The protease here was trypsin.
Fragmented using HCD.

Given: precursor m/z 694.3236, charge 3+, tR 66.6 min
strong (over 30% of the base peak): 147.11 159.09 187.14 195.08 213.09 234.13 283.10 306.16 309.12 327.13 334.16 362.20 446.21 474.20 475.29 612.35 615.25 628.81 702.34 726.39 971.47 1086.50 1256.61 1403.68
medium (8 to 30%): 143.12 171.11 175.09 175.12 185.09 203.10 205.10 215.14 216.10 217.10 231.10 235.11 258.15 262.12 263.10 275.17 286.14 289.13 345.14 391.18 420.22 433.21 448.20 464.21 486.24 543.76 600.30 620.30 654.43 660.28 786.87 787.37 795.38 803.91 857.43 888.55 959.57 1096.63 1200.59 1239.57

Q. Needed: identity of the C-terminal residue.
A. Lysine, i.e. K.

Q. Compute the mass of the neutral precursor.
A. With 1.00728 as the proton mass, (m/z − 1.00728) × 3 = 2079.949 Da.

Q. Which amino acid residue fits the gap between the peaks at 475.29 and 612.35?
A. The residue matching the gap of 137.06 is histidine (H), residue mass 137.06.

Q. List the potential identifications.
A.
* ETNFWFGLDNMNHLSGAK	0.99

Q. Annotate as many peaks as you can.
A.
int(GL-CO) 143.12
y1 147.11
immonium W 159.09
int(GL) 171.11
a2 203.10
int(FG) 205.10
b2-H2O 213.09
int(TN) 216.10
b2 231.10
int(NF-CO) 234.13
y3-NH3 258.15
int(NF) 262.12
y3 275.17
int(GLD) 286.14
int(FW-CO) 306.16
b3-H2O 327.13
int(FW) 334.16
b3 345.14
y4 362.20
int(WFG) 391.18
int(FGLD) 433.21
int(NFW) 448.20
b4-H2O 474.20
y5 475.29
y9^2 486.24
y10^2 543.76
y11^2 600.30
y6 612.35
y12-NH3^2 620.30
y12^2 628.81
b5-H2O 660.28
y13^2 702.34
y7 726.39
y14-NH3^2 786.87
y14-NH3^2 isotope 787.37
y14^2 795.38
y8 857.43
y9 971.47
y10 1086.50
y12-NH3 1239.57
y12 1256.61
y13 1403.68

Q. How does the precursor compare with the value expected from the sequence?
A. That is an error of +0.8 ppm, since the calculated m/z is 694.3230.

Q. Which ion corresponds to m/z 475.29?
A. The ion y5 gives the peak at m/z 475.29; it corresponds to the last 5 residues (LSGAK), charge 1+.